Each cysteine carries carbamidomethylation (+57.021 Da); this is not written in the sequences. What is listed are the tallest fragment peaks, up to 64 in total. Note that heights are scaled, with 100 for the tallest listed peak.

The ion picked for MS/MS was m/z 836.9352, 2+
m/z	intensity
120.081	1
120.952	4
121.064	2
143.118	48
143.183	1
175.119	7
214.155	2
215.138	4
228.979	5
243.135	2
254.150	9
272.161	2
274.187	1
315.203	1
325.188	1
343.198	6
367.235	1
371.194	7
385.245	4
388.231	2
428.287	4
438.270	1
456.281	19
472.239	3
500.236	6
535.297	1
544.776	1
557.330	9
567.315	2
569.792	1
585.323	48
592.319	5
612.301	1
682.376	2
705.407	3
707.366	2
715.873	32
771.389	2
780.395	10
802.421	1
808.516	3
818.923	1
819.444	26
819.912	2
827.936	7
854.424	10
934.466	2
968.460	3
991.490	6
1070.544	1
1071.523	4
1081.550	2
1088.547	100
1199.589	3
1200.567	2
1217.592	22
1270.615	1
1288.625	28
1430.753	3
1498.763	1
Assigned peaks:
| m/z | ion |
|---|---|
| 175.119 | y1 +R |
| 274.187 | y2 +V |
| 388.231 | y3 +N |
| 535.297 | y4 +F |
| 592.319 | y5 +G |
| 705.407 | y6 +I |
| 819.444 | y7 +N |
| 934.466 | y8 +D |
| 991.490 | y9 +G |
| 1088.547 | y10 +P |
| 544.776 | y10 2+ |
| 1217.592 | y11 +E |
| 1288.625 | y12 +A |
| 715.873 | y13 2+ +K[+14.0157] |
| 780.395 | y14 2+ +E |
| 243.135 | b2 +LE |
| 385.245 | b3 +K[+14.0157] |
| 456.281 | b4 +A |
| 585.323 | b5 +E |
| 682.376 | b6 +P |
| 854.424 | b8 +GD |
| 968.460 | b9 +N |
| 1081.550 | b10 +I |
| 569.792 | b11 2+ +G |
| 1498.763 | b14 +FNV |
| 802.421 | y7-NH3 |
| 1070.544 | y10-H2O |
| 1071.523 | y10-NH3 |
| 1199.589 | y11-H2O |
| 1200.567 | y11-NH3 |
| 1270.615 | y12-H2O |
| 707.366 | y13-NH3 2+ |
| 771.389 | y14-H2O 2+ |
| 367.235 | b3-H2O |
| 438.270 | b4-H2O |
| 567.315 | b5-H2O |
| 215.138 | a2 |
| 428.287 | a4 |
| 557.330 | a5 |
| 827.936 | parent-H2O 2+ |
| 214.155 | int(K[+14.0157]A) |
| 254.150 | int(EK[+14.0157]-H2O) |
| 272.161 | int(EK[+14.0157]) |
| 325.188 | int(EK[+14.0157]A-H2O) |
| 343.198 | int(EK[+14.0157]A) |
| 472.239 | int(EK[+14.0157]AE) |
| 120.081 | immonium F |
First choice: LEK[+14.0157]AEPGDNIGFNVR [fairly high]
Modifications: methylation on K3 | Chemical formula: C73H117N21O24 | Calculated mass: 1671.8580 Da | Mass error: -1.3 ppm | Intensity explained: 83% | Cleavages seen: 14 of 14 | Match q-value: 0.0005 | Observed mass: 1671.856 Da | Order taken from the database: none

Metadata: Experimental condition: organism: Metallosphaera javensis; material: whole cells; treatment: none (host monoculture). Proteins were proteolysed with trypsin. Fragmentation by HCD; spectra measured on Orbitrap Exploris 480.